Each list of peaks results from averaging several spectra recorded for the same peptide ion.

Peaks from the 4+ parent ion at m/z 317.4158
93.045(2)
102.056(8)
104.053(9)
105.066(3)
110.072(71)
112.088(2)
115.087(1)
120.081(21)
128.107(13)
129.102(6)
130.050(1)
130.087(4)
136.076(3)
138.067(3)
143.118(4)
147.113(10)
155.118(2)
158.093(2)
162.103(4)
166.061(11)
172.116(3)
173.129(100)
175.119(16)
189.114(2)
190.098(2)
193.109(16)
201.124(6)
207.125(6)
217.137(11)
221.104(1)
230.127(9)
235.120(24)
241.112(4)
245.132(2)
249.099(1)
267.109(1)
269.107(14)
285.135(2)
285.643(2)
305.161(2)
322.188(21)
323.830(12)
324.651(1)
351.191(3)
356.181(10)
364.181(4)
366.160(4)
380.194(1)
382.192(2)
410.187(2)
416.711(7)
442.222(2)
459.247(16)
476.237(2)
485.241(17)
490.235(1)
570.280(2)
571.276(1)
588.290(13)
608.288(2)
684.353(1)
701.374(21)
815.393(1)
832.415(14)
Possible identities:
#1 SIPHMLEHFR - 0.99
Modifications: none | Theoretical neutral mass: 1265.6339 Da | Backbone bonds with an ion: 8 of 9 | Protein: Phosphate acetyltransferase (pta, P0A9M8) | Taxon: Escherichia coli | Order not fixed by the main ion series: S1-I2
Explained peaks:
- 102.056: E immonium
- 104.053: M immonium
- 110.072: H immonium
- 112.088: R-NH3 immonium
- 120.081: F immonium
- 158.093: y1-NH3
- 173.129: a2
- 175.119: y1
- 201.124: b2
- 207.125: internal PH-CO
- 217.137: internal ML-CO
- 230.127: y3++
- 235.120: internal PH
- 241.112: internal HM-CO
- 245.132: internal ML
- 249.099: internal EH-H2O
- 267.109: internal EH
- 269.107: internal HM
- 285.135: internal HF
- 285.643: y4-H2O++
- 305.161: y2-NH3
- 322.188: y2
- 323.830: y7+++
- 351.191: y5++
- 356.181: y8+++
- 366.160: internal PHM
- 380.194: internal LEH
- 382.192: internal HML
- 416.711: y6++
- 442.222: y3-NH3
- 459.247: y3
- 476.237: y7-H2O++
- 485.241: y7++
- 570.280: y4-H2O
- 571.276: y4-H2O isotope
- 588.290: y4
- 608.288: internal PHMLE
- 684.353: y5-NH3
- 701.374: y5
- 815.393: y6-NH3
- 832.415: y6

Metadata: The origin of the sample is Escherichia coli. MS2 fragmentation method: HCD.